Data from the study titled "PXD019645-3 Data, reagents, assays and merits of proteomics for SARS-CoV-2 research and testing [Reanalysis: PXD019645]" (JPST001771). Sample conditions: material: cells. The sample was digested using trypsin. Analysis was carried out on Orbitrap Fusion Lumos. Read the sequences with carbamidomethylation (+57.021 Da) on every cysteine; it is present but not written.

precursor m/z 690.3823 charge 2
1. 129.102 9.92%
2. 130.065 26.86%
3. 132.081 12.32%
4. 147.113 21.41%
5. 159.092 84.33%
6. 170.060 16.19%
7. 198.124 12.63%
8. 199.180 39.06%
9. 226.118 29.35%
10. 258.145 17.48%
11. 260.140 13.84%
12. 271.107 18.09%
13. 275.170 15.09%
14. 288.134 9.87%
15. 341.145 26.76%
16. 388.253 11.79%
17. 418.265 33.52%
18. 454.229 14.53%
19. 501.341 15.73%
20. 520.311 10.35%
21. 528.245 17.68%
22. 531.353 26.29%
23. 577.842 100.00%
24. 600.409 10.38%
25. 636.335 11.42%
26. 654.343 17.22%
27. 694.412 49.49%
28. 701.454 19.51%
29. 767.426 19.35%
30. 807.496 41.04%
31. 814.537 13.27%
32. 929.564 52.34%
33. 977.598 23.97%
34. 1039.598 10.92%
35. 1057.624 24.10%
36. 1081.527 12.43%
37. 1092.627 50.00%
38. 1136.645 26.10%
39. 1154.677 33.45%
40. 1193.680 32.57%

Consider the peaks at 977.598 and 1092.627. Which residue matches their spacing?
Taking the difference yields 115.029, in agreement with aspartate (D), residue mass 115.027.

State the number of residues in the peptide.
Number of residues: 12.

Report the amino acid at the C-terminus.
Lysine, written K.

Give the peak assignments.
y1 at 147.113; y4 at 418.265; y5 at 531.353; y6 at 694.412; y7 at 807.496; y9 at 977.598; y10 at 1092.627; y11 at 1193.680; b2 at 288.134; y1-H2O at 129.102; a2 at 260.140; immonium W at 159.092

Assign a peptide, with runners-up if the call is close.
WTDGLLYLGTIK
Confidence: 99%

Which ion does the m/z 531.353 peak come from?
At m/z 531.353 the ion is y5, which denotes the last 5 residues (LGTIK), charge 1+.